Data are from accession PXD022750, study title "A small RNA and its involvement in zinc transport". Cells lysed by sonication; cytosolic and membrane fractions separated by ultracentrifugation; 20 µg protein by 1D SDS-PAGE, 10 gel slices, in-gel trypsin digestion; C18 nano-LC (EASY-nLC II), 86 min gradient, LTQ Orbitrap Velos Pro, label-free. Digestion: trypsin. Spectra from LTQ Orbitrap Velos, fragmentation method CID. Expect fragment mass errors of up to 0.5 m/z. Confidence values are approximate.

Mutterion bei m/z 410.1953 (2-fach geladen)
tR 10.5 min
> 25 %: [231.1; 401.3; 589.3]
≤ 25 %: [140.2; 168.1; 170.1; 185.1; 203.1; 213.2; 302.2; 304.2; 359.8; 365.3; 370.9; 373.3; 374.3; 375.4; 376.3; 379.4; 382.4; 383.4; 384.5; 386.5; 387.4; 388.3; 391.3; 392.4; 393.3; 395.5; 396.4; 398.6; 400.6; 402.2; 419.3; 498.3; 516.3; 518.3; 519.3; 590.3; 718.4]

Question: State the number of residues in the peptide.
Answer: It has 7 residues.

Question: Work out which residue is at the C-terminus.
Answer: Arginine, symbol R.

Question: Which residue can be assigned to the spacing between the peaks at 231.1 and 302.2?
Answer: The two peaks differ by 71.1; this matches alanine (A), residue mass 71.0.

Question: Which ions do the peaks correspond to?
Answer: {"304.2": "y2 +ER", "419.3": "y3 +D", "518.3": "y4 +V", "589.3": "y5 +A", "231.1": "b2 +TE", "302.2": "b3 +A", "516.3": "b5 +VD", "498.3": "b5-H2O", "203.1": "a2", "373.3": "a4", "519.3": "y4 iso1", "590.3": "y5 iso1"}

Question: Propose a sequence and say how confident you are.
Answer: TEAVDER, probability 99%

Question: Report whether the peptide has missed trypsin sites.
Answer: The peptide contains none.

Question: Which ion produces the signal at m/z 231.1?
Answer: It is b2 at m/z 231.1: the first 2 residues (TE), charge 1+.